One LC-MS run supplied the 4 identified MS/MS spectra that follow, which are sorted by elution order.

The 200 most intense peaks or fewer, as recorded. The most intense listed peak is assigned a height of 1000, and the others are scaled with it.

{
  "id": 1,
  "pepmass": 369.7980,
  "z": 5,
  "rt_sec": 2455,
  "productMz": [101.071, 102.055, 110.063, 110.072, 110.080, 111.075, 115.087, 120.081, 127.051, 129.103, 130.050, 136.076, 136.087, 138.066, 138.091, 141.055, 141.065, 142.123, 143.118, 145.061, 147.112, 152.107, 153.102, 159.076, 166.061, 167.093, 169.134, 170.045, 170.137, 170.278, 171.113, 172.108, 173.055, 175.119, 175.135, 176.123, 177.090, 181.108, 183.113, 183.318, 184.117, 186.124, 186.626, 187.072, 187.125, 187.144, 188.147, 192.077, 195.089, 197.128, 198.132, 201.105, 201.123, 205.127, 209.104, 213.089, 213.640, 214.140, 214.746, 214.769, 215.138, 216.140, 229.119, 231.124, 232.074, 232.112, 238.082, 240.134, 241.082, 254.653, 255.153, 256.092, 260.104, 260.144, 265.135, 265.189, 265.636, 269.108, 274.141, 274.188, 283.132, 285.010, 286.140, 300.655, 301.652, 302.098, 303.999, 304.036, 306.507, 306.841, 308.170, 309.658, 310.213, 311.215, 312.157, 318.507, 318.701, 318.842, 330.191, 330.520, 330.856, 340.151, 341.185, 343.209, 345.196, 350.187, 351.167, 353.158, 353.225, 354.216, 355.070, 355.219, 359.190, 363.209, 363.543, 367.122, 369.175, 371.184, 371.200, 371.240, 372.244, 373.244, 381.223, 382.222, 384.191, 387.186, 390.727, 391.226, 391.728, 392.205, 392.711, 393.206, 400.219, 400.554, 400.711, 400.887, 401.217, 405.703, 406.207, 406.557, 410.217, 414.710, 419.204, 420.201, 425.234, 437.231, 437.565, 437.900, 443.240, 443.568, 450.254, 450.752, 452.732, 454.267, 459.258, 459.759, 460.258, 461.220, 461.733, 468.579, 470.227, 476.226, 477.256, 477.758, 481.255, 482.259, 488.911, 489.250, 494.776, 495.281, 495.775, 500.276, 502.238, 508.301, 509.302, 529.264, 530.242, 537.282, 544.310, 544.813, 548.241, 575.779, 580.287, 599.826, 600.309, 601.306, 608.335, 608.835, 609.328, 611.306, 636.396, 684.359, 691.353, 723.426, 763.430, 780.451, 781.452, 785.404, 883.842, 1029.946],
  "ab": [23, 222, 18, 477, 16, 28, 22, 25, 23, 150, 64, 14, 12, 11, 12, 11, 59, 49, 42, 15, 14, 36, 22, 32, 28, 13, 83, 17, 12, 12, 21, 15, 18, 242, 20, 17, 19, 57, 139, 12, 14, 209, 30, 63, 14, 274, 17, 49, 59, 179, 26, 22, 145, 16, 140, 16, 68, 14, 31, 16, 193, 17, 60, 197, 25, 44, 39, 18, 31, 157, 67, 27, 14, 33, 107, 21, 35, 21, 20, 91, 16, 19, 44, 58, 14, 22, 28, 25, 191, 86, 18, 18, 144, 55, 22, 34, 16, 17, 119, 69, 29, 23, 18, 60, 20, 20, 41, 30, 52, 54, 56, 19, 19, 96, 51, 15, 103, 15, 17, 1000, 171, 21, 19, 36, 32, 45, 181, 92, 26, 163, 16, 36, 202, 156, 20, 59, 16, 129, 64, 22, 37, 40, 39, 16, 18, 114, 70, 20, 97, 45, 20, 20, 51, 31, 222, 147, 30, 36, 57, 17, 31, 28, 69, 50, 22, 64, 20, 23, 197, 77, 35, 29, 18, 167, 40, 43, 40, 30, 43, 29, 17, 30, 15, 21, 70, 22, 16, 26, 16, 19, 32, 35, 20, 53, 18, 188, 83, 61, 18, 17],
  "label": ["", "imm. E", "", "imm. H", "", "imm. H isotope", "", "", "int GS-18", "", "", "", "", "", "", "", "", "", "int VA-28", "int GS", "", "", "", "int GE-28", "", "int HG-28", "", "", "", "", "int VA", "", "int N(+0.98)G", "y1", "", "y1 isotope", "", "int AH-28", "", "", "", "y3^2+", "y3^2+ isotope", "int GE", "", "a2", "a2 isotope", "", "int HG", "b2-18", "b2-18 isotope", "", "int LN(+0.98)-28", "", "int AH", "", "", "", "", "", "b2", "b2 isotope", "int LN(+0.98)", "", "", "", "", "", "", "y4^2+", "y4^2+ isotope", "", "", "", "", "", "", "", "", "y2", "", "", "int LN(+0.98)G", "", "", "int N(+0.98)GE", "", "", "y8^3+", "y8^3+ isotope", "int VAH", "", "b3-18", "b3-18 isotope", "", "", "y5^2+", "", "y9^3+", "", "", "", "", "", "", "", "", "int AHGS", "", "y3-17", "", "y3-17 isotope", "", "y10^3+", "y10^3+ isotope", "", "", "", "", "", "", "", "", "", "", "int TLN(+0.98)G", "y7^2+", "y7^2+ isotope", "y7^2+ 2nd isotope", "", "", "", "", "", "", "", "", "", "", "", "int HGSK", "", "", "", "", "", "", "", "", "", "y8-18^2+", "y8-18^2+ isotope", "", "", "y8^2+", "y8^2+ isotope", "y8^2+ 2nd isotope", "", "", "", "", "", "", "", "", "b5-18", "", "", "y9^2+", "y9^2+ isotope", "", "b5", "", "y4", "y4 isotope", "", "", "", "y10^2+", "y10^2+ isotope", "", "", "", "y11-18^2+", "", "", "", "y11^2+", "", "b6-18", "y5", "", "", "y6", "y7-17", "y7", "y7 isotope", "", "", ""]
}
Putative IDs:
#1 LTLN(+0.98)GEEVAHGSKHPVR (probable, 90%)

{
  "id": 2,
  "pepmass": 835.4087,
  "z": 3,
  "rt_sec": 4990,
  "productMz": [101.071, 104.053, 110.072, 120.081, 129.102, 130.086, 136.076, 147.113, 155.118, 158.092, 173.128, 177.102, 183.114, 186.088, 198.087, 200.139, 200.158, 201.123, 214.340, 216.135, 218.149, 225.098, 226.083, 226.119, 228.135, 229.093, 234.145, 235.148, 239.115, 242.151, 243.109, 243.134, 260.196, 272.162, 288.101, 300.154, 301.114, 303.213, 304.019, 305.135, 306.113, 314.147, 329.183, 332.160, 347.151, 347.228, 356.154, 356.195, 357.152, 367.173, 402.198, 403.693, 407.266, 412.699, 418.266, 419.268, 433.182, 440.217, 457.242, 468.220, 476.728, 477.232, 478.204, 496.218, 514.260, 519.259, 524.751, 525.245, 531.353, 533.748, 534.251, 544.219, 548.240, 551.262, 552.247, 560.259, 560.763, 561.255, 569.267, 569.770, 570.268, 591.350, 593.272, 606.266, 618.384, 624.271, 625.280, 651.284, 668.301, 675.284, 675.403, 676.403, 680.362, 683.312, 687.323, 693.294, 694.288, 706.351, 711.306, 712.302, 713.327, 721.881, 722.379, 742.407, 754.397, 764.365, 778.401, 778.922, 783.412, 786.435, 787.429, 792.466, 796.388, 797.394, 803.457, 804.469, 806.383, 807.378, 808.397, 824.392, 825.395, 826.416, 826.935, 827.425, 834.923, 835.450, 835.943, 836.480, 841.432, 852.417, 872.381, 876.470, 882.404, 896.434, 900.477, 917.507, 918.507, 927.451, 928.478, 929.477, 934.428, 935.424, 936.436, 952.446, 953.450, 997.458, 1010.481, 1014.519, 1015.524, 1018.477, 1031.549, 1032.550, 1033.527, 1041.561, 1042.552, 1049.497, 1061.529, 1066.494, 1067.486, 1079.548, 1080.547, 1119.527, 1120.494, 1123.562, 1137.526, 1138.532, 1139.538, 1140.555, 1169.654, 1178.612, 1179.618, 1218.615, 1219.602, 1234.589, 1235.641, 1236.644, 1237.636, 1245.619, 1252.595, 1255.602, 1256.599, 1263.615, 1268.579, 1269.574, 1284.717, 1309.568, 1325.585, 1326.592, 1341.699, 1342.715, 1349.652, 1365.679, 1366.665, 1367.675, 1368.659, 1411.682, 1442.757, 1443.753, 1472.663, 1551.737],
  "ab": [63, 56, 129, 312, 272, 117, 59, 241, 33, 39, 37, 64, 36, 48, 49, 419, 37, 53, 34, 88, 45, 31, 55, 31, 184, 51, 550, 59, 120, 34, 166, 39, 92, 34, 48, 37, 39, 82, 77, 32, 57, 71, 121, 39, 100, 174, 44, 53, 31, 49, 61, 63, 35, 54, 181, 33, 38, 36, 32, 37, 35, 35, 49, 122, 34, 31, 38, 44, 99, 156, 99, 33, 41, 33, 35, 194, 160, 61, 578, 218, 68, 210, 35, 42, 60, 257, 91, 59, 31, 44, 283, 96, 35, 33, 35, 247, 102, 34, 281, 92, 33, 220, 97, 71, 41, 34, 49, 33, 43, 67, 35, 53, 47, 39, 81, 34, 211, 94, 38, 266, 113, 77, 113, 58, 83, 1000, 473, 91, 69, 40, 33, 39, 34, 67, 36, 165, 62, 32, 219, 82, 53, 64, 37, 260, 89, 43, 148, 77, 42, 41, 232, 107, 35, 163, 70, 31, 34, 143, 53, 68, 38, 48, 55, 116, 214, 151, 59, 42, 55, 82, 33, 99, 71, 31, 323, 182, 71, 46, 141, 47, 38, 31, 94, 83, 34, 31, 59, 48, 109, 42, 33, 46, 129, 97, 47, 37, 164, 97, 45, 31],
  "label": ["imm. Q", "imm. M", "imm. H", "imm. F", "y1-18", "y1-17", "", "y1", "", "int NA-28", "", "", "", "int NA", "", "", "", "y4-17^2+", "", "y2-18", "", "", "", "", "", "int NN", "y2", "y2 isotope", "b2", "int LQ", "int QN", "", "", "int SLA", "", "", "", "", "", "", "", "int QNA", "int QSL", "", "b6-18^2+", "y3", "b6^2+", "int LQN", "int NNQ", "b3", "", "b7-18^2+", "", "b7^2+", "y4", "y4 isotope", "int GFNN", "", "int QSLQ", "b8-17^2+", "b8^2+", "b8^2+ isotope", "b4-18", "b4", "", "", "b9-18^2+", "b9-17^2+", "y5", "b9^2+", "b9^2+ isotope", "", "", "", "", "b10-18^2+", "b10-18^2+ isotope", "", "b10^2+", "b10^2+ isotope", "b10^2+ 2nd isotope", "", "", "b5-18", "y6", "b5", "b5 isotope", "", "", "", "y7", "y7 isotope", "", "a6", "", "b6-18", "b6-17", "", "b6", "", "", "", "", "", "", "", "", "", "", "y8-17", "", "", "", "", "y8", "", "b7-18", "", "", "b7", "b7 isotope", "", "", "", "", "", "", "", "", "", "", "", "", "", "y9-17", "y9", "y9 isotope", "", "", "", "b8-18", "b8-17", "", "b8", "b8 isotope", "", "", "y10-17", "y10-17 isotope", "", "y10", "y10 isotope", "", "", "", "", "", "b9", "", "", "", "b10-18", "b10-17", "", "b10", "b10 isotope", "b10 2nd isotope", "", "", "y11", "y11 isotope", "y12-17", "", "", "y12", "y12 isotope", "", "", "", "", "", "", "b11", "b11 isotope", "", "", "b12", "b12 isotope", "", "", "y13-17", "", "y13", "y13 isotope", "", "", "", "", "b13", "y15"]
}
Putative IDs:
#1 HTQEQSLQNAMGFNNQGSLAISK with an M+1 precursor (confident, 99%)

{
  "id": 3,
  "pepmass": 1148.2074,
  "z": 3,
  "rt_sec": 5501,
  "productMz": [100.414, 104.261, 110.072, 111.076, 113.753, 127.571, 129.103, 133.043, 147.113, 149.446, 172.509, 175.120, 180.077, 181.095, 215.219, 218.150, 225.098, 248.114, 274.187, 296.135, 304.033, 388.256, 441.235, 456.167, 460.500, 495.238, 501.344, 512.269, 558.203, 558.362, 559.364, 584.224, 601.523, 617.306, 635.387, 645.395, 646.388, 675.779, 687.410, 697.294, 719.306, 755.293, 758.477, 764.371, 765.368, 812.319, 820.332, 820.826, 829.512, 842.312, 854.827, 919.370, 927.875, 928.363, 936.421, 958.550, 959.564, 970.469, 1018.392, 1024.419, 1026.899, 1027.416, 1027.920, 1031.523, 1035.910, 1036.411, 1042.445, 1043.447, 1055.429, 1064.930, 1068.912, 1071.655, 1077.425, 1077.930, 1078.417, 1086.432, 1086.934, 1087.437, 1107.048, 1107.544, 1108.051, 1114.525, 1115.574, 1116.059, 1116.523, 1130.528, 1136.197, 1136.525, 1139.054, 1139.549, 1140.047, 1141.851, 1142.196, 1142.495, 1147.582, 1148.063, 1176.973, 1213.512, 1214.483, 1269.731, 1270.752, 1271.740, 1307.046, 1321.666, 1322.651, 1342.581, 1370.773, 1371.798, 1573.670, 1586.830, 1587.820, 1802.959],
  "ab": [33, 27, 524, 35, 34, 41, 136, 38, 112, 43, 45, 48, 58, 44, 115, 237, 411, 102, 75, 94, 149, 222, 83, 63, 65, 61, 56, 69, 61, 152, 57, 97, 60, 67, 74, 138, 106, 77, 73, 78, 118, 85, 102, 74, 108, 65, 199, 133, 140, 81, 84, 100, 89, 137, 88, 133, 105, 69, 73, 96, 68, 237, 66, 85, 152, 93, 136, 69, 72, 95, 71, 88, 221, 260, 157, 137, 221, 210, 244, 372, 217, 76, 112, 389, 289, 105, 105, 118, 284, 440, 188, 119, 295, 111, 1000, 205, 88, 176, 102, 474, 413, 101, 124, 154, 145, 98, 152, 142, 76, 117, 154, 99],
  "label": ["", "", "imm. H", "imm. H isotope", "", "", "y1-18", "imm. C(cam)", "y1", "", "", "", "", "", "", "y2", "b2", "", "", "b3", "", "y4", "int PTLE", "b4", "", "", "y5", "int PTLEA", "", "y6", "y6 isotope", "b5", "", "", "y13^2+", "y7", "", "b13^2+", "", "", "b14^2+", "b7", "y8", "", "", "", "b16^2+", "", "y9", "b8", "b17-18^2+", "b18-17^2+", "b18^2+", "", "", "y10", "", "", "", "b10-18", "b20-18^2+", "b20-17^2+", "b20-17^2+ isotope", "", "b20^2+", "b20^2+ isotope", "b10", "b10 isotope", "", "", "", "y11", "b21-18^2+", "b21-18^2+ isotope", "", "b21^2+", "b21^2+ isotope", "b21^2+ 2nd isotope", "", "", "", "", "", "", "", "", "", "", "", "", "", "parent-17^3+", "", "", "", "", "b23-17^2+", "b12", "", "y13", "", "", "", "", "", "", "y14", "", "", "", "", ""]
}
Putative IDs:
#1 HSAC(+57.02)QGNSSLGNHSSDSQSETPTLEALSGLGIAK with an M+2 precursor (confident, 99%)

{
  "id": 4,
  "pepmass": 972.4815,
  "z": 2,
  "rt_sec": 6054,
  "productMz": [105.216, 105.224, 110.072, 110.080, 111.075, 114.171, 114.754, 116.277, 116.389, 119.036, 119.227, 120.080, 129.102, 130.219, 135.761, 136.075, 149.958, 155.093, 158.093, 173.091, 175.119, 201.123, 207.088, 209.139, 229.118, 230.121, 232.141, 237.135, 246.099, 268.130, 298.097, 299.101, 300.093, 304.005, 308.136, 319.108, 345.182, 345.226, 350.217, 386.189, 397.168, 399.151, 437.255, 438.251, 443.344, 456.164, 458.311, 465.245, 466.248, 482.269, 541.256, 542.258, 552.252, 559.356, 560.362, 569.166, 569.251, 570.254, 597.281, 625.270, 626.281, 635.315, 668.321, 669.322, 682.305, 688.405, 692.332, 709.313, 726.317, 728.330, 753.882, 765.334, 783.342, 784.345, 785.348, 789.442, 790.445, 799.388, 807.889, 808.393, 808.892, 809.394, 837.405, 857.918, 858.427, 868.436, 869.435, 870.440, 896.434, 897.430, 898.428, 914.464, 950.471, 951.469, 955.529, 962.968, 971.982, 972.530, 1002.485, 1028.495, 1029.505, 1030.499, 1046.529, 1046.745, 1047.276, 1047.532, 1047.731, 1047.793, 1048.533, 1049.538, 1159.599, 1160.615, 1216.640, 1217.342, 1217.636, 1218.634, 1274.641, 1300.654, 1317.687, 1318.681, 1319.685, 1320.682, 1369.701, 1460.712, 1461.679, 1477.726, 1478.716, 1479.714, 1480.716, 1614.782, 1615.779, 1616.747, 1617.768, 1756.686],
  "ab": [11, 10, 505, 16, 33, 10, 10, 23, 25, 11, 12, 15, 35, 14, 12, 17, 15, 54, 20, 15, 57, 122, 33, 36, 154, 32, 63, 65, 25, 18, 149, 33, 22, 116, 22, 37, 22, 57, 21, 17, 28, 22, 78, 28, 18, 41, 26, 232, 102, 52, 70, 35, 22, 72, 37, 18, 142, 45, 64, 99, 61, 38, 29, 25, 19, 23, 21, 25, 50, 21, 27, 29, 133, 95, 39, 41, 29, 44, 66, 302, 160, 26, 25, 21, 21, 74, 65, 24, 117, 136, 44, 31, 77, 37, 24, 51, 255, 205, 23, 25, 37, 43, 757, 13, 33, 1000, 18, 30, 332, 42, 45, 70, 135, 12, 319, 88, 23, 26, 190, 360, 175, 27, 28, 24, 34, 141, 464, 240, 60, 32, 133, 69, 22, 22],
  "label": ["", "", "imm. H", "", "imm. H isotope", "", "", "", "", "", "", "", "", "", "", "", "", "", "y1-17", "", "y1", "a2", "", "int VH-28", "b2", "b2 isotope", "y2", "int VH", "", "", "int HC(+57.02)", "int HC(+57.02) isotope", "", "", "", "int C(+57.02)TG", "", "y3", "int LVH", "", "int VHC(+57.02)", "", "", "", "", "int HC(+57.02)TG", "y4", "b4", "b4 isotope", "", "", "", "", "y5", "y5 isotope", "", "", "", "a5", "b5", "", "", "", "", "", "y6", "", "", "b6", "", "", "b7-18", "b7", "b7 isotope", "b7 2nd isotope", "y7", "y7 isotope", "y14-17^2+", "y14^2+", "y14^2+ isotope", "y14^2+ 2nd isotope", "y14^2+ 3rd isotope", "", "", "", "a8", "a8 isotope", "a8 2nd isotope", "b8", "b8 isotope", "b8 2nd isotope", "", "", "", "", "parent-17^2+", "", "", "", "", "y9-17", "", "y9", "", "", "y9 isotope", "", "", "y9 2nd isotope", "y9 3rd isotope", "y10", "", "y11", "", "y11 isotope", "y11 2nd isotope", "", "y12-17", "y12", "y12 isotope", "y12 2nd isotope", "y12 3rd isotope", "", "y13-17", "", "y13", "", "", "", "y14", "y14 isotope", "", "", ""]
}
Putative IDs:
#1 DLVHC(+57.02)TGIPC(+57.02)TETLLGR with an M+2 precursor (confident, 99%)

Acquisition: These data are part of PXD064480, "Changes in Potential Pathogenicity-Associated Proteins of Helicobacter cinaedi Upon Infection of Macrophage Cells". organism=Helicobacter cinaedi CCUG 18818 = ATCC BAA-847. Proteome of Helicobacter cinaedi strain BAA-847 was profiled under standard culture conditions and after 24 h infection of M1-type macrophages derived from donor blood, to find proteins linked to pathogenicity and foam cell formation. Experimental condition: strain: ATCC BAA-847. Protein digestion was performed with trypsin. Spectra from Q Exactive HF.